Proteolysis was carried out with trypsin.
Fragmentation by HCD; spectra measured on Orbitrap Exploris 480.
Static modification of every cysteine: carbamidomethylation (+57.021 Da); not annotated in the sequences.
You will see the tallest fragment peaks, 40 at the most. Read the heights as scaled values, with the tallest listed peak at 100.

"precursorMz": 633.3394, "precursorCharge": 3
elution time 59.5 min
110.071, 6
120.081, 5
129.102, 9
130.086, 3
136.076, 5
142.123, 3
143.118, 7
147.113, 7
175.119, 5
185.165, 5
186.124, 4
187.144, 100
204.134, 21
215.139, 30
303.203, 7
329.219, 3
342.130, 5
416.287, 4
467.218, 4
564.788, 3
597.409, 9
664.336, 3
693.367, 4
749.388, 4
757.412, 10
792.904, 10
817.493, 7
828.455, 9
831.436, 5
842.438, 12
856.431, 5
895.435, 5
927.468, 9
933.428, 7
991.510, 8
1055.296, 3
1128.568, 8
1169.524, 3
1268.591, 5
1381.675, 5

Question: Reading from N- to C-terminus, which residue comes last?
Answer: K (lysine).

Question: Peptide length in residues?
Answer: Length: 18 residues.

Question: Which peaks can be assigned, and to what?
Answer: 147.113 is y1; 204.134 is y2; 303.203 is y3; 416.287 is y4; 757.412 is y7; 991.510 is y9; 1128.568 is y10; 564.788 is y10++; 664.336 is y12++; 749.388 is y14++; 792.904 is y15++; 842.438 is y16++; 215.139 is b2; 129.102 is y1-H2O; 130.086 is y1-NH3; 186.124 is y2-H2O; 187.144 is a2; 342.130 is int. PED; 110.071 is imm H; 136.076 is imm Y

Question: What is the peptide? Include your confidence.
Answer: TIVSGIAQHYAPEDLVGK [99%]

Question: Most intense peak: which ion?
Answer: For m/z 187.144, the assignment is a2: the first 2 residues (TI), charge 1+, minus CO.

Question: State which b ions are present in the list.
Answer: b2.

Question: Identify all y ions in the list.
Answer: y1, y2, y3, y4, y7, y9, y10, y12, y14, y15 and y16.

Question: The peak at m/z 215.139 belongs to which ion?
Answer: It is b2 at m/z 215.139: the first 2 residues (TI), charge 1+.